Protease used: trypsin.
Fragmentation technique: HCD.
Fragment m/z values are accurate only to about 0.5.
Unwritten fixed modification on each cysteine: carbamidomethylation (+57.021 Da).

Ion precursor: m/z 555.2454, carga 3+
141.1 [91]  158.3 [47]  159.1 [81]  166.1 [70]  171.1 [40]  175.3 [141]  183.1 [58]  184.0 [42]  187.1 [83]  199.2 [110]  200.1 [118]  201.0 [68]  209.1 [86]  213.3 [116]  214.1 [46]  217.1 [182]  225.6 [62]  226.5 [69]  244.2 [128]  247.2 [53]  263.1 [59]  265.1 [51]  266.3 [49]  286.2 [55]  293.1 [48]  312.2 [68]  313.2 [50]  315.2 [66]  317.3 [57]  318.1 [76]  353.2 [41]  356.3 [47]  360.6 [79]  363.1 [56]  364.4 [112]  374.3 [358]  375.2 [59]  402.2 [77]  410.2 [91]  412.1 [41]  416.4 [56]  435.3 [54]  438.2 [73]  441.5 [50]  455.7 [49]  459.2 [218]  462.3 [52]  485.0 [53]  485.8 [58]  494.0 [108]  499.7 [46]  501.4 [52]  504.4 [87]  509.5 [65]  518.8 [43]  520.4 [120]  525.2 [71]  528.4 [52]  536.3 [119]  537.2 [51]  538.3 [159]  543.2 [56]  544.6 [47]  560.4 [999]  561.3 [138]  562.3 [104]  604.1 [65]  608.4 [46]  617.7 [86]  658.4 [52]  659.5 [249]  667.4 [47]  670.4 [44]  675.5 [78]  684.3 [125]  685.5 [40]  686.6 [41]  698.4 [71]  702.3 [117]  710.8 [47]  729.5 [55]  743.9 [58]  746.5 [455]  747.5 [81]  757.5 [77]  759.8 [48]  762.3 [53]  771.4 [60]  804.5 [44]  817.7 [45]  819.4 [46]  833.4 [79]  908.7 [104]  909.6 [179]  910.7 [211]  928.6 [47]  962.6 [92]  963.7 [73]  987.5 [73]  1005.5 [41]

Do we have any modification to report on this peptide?
Modified: yes (oxidation on M6).

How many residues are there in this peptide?
Peptide length = 16 residues.

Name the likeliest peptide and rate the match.
ENPDVM[Oxidation]SESVGEGAAR, probability 0.99

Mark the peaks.
159.1: y3++, 175.3: y1+, 244.2: b2+, 317.3: y3+, 356.3: y4-H2O+, 374.3: y4+, 375.2: y4+ 13C, 538.3: b5-NH3+, 560.4: y6+, 561.3: y6+ 13C, 659.5: y7+, 684.3: b6-H2O+, 685.5: b6-H2O+ 13C, 702.3: b6+, 746.5: y8+, 747.5: y8+ 13C, 771.4: b7-H2O+, 962.6: y10+, 1005.5: b9+